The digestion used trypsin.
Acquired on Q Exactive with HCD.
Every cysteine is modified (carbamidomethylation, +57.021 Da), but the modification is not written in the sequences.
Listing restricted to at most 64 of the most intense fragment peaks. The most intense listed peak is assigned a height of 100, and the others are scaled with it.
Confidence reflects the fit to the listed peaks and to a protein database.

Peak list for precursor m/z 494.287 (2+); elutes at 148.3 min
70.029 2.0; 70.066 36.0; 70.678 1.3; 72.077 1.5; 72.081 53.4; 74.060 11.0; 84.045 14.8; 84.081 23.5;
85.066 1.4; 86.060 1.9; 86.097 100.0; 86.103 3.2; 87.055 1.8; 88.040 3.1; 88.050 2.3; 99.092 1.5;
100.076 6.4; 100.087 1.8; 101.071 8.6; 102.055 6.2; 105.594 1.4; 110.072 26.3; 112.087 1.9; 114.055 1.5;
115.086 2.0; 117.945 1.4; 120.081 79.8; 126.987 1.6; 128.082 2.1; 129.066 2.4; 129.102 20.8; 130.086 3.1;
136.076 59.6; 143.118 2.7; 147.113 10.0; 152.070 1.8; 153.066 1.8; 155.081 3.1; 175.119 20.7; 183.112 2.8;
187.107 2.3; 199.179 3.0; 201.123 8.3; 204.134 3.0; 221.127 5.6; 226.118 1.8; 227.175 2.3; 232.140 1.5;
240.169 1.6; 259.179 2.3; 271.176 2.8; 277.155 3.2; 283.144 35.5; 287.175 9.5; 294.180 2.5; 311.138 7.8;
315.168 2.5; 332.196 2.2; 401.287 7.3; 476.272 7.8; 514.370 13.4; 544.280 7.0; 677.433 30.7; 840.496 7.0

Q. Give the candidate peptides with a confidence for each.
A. FYYLLIR (confidence 95%)

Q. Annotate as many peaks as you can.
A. 86.097: immonium L/I, 112.087: immonium R-NH3, 120.081: immonium F, 136.076: immonium Y, 175.119: y1, 199.179: int. LL-CO, 227.175: int. LL, 271.176: y2-NH3, 277.155: int. YL, 283.144: a2, 311.138: b2, 401.287: y3, 514.370: y4, 677.433: y5, 840.496: y6

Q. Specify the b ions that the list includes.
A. b2.

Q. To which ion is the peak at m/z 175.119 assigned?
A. m/z 175.119: y1, the last residue (R), charge 1+.

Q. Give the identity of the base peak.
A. That peak, m/z 86.097, is immonium L/I: the immonium ion of leucine or isoleucine.

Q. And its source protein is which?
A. Matrix AAA peptidase interacting protein 1 (MAIP1, H0ZJN0), residues 80 to 86; it is shared, with other genes numbering 1.